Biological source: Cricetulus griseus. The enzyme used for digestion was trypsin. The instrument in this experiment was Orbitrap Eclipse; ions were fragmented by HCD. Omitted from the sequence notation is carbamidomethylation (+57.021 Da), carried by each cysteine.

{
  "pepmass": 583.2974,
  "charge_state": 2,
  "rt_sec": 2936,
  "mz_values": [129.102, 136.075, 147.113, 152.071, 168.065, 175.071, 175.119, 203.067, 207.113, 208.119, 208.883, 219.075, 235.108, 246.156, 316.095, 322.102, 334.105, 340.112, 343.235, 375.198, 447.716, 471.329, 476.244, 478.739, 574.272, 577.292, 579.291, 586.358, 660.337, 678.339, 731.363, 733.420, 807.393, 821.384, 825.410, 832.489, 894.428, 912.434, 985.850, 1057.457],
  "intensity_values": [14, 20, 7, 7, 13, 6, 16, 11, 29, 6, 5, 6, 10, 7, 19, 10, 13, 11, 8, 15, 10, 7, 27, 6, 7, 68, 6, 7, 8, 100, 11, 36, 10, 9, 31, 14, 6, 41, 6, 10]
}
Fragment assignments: {"y(1) +K": 147.113, "y(3) +PV": 343.235, "y(4) +K": 471.329, "y(5) +D": 586.358, "y(6) +F": 733.420, "y(7) +V": 832.489, "b(2) +DS": 203.067, "b(3) +M": 334.105, "y(1)-H2O": 129.102, "b(3)-H2O": 316.095, "a(2)": 175.071}
Candidate peptides:
1) DSMVFDKPVK	high, 99%
Modified residues: none
Molecular formula: C52H84N12O16S
Error: -4.0 ppm
Intensity explained: 22%
Cleavages seen: 7 of 9
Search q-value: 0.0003
Measured neutral mass: 1164.580 Da
Order taken from the database: D1-S2, P8-V9